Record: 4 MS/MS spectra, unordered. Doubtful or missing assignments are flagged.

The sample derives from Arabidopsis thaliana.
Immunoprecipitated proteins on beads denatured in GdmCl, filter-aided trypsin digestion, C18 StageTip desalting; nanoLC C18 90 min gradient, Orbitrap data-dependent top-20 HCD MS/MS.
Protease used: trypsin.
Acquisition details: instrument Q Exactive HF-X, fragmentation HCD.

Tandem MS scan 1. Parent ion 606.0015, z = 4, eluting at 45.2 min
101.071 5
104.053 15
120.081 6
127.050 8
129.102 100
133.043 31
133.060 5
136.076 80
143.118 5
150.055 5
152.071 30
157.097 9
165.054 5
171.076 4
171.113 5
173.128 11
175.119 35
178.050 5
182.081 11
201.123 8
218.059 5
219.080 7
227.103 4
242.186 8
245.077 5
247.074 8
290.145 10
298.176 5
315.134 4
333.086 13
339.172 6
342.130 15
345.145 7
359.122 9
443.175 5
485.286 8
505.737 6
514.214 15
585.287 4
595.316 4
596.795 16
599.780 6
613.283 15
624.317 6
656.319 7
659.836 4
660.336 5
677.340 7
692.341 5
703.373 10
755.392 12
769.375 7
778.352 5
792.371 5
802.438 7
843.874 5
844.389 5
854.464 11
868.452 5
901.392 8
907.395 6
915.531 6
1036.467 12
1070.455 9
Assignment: GVC[Carbamidomethyl]GDMDMDEIKYDDGNC[Carbamidomethyl]K[Methyl]GK, 0.65; other, 0.35
Annotated peaks:
104.053: immonium M
129.102: a2
133.043: immonium C(cam)
136.076: immonium Y
157.097: b2
333.086: int. C[Carbamidomethyl]GD
339.172: y6++
599.780: y10++
656.319: y11++
677.340: y6
778.352: y13++
792.371: y7
843.874: y14++
901.392: y15++
907.395: y8
1070.455: y9

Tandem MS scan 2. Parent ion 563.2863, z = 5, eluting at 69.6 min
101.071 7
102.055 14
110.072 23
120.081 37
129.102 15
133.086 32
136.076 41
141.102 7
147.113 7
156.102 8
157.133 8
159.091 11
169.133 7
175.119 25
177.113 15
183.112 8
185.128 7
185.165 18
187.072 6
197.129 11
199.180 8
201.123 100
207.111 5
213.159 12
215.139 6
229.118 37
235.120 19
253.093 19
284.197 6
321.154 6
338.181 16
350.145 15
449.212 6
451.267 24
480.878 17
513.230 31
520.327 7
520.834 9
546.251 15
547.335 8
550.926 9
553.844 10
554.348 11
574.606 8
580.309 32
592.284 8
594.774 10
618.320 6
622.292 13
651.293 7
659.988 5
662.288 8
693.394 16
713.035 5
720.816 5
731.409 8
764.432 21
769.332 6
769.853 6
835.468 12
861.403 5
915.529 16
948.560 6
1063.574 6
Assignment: DIVPHDPN[Deamidated]GQARPDHVDLAALEIYR, 0.70; other, 0.30
Annotated peaks:
101.071: immonium Q
102.055: immonium E
110.072: immonium H
136.076: immonium Y
157.133: int. LA-CO
169.133: int. VP-CO
175.119: y1
185.128: int. LA
185.165: int. IV-CO
197.129: int. VP
201.123: a2
213.159: int. IV
229.118: b2
235.120: int. PH
253.093: int. HD
321.154: y2-NH3
338.181: y2
350.145: int. PHD
449.212: int. VPHD
451.267: y3
550.926: b15+++
580.309: y4
622.292: b17+++
659.988: b18+++
693.394: y5
764.432: y6
835.468: y7
948.560: y8
1063.574: y9

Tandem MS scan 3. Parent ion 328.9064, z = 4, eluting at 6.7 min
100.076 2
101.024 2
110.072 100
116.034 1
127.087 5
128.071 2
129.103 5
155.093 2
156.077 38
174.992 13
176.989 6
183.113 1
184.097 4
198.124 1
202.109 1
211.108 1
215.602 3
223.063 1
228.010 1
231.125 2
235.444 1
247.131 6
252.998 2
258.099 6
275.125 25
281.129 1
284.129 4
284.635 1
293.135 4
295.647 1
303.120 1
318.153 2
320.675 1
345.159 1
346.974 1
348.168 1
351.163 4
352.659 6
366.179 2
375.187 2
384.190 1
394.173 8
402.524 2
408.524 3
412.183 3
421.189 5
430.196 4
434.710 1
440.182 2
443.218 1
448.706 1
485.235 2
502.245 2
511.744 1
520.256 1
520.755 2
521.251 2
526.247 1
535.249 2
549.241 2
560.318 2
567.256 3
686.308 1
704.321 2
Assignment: none found

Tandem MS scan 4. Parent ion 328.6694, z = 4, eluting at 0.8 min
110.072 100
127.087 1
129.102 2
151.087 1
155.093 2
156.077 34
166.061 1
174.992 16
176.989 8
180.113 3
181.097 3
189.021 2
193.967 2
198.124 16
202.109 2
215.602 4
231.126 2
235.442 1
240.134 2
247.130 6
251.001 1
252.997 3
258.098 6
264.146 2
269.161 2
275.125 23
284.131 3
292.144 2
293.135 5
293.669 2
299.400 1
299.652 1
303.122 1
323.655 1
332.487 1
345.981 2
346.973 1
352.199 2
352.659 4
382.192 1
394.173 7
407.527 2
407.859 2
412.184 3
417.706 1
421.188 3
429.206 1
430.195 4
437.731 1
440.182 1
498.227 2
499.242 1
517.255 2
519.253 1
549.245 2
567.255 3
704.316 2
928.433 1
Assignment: no peptide assigned